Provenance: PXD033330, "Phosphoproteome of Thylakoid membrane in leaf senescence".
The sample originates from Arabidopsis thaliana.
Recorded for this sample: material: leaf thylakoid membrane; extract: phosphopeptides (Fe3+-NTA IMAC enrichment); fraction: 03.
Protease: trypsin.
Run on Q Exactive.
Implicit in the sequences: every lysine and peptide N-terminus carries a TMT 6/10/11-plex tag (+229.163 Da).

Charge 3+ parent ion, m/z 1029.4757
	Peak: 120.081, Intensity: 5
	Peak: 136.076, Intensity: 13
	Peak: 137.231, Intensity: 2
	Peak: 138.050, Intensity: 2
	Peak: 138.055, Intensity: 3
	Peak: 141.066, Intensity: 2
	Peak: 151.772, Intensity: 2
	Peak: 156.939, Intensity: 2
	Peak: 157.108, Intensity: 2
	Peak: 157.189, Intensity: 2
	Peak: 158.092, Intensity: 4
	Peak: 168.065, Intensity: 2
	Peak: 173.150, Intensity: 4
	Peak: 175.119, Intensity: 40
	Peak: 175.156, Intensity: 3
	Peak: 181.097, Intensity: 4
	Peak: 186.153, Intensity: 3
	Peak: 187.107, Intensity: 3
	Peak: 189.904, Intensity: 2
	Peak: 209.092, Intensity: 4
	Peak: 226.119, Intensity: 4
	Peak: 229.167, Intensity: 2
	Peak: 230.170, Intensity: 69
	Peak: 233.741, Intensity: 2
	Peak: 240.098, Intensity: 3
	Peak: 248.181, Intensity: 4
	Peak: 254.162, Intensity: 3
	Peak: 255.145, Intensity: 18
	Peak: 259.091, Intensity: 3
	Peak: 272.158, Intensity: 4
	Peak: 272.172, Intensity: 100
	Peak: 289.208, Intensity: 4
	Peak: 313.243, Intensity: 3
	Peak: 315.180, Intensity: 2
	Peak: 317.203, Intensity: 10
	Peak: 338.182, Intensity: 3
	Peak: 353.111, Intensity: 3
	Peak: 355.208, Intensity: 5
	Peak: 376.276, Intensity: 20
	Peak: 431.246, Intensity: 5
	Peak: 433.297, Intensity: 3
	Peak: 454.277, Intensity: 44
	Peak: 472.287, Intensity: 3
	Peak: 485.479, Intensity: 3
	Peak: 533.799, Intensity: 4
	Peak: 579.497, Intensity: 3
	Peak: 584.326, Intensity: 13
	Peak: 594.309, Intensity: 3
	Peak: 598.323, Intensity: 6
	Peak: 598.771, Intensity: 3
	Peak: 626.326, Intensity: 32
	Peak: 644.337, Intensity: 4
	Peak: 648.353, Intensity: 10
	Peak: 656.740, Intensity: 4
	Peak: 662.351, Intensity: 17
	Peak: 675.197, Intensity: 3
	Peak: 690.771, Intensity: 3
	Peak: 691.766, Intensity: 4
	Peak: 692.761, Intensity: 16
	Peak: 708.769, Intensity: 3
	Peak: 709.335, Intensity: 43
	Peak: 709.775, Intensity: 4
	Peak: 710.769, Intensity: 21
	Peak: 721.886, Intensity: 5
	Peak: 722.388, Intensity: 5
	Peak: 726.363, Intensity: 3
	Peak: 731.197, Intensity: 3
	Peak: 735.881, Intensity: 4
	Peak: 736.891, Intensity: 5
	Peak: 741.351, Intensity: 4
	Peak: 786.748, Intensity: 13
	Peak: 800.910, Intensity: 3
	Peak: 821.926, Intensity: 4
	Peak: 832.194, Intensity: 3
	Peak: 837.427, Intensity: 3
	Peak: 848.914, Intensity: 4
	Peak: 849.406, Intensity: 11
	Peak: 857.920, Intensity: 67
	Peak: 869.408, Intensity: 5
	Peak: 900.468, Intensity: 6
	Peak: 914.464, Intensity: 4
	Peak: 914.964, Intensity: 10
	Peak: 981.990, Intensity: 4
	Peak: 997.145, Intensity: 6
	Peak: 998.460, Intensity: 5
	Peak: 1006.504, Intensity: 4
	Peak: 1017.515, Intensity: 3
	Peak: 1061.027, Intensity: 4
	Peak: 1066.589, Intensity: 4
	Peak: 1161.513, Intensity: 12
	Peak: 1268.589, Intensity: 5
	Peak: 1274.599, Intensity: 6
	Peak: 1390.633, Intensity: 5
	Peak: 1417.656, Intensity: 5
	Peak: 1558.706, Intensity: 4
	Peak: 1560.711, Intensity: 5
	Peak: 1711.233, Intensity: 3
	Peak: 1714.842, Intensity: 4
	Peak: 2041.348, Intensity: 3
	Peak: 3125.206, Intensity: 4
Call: SNYDKEQFEDLYEQDGDVT[+79.9663]PR
Est. probability: 99%
Mods: phosphorylation on T19
Chemical formula: C125[13C]8H199N30[15N]2O50P
Precursor mass error: +3.0 ppm
Intensity explained: 65%
Neutral mass: 3085.405 Da
Residues whose order the peaks leave open: E9-D10, Y12-T19
Peak assignments:
175.12 y1
272.17 y2
317.20 b1
431.25 b2
594.31 b3
709.34 b4
1066.59 b5
533.80 b5++
598.32 b6++
662.35 b7++
735.88 b8++
1714.84 b10
857.92 b10++
914.46 b11++
157.11 y1-H2O
158.09 y1-NH3
254.16 y2-H2O
255.15 y2-NH3
355.21 y3-H3PO4
454.28 y4-H3PO4
626.33 y6-H3PO4
741.35 y7-H3PO4
869.41 y8-H3PO4
998.46 y9-H3PO4
1161.51 y10-H3PO4
1274.60 y11-H3PO4
848.91 b10-H2O++
849.41 b10-NH3++
289.21 a1
120.08 F immonium
136.08 Y immonium
230.17 intact tag
914.96 b11++ 13C